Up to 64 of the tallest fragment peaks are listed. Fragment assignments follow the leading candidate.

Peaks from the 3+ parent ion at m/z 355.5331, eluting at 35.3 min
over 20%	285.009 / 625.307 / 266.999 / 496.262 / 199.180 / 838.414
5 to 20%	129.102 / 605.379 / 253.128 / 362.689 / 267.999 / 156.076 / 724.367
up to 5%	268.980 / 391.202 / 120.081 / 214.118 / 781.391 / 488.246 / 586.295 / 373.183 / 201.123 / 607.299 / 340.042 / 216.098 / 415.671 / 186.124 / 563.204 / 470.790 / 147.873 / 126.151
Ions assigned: 496.26: y4 | 625.31: y5 +E | 607.30: y5-18
Best candidate: KPITEHSPR
Posterior probability: 85%
Formula: C46H77N15O14; Calculated mass: 1063.5774 Da; Mass error: +0.0 ppm; Share of listed intensity explained: 20%; Backbone bonds with an ion: 2 of 8; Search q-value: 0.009; Protein's organism: Mus musculus; Residues whose order the peaks leave open: K1-T4, H6-R9

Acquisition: The biological source of the sample is Mus musculus. The proteins were cleaved with trypsin. Mass spectrometer Orbitrap Exploris 480, fragmentation HCD.